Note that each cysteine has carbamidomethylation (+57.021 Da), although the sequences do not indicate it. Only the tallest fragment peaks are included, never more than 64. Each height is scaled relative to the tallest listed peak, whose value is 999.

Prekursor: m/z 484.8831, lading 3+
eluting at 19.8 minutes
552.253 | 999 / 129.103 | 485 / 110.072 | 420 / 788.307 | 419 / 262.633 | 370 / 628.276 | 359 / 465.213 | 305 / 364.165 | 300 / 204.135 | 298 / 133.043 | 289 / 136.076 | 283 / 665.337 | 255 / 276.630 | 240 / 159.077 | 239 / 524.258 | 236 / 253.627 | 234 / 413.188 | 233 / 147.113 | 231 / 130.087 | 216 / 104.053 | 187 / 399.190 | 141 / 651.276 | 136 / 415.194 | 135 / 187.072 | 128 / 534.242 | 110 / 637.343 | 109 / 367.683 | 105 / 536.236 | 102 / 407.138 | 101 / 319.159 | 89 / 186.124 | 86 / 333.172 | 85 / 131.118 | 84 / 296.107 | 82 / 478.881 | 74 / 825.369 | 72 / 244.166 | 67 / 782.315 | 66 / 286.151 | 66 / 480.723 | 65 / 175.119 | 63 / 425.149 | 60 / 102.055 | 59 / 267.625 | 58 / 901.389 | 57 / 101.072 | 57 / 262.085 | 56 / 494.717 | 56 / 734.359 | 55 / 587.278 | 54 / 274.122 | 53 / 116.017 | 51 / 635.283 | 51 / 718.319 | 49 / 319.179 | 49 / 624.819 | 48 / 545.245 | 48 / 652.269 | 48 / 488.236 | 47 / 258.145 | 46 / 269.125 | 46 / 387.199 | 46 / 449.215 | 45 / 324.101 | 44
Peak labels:
147.113: y1
204.135: y2
364.165: y3
465.213: y4
628.276: y5
788.307: y6
901.389: y7
286.151: b2
415.194: b3
552.253: b4
276.630: b4^2+
665.337: b5
333.172: b5^2+
825.369: b6
413.188: b6^2+
494.717: b7^2+
545.245: b8^2+
129.103: y1-H2O
130.087: y1-NH3
186.124: y2-H2O
269.125: b2-NH3
534.242: b4-H2O
267.625: b4-H2O^2+
536.236: b8-H2O^2+
102.055: a1
387.199: a3
524.258: a4
637.343: a5
478.881: parent-H2O^3+
262.085: internal-TC
274.122: internal-LC
296.107: internal-CY-CO
324.101: internal-CY
407.138: internal-CYT-H2O
425.149: internal-CYT
110.072: imm H
133.043: imm C(cam)
136.076: imm Y
Potential peptides:
1. EREHLCYTCGK	confident
Modified residues: only the fixed ones
Chemical formula: C59H93N19O20S2
Calculated mass: 1451.6286 Da
Intensity explained: 74%
Bond coverage: 9 of 10
Source protein: CCHC-type zinc finger, nucleic acid binding protein a (ZCCHC13, A0A671VZK3)
Species: Sparus aurata

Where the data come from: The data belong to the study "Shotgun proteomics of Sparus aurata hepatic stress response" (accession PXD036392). Organism: Sparus aurata. Recorded for this sample: material: liver; trial: overcrowding; time: 54 days. Protease for the digest: trypsin. Measurements were performed with Q Exactive as the instrument.